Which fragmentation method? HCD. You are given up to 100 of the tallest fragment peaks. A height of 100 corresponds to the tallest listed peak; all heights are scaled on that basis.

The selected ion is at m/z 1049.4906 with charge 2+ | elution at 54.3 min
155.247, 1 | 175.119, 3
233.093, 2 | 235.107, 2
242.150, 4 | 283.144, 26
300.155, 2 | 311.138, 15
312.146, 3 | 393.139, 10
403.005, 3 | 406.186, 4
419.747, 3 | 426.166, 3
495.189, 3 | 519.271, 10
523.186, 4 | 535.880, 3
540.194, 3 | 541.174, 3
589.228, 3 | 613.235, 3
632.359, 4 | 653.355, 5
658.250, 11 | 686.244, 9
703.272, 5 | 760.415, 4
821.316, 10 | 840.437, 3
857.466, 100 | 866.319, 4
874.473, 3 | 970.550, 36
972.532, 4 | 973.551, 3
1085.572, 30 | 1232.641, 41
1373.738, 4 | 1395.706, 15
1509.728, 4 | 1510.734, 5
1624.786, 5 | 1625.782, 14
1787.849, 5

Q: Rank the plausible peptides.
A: {"YFYDNYFDLPGALLC(+57.02)AR": "99%"}

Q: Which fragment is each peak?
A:
y8: 857.47
y11: 1232.64
y9: 970.55
y10: 1085.57
a2: 283.14
b2: 311.14
y12: 1395.71
y4: 519.27
internal YDN: 393.14
b5-NH3: 686.24
y14: 1624.79
b5: 703.27
y15: 1787.85
y13 isotope: 1510.73
y3: 406.19
internal GAL: 242.15
y13: 1509.73
y5: 632.36
y7: 760.42
b4: 589.23
y8-NH3: 840.44
y1: 175.12
internal FYD: 426.17

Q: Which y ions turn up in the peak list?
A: y1, y3, y4, y5, y7, y8, y9, y10, y11, y12, y13, y14 and y15.

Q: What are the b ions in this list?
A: b2, b4 and b5.

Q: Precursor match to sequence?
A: Taking 1049.4906 as the calculated m/z, the error equals 0.0 ppm.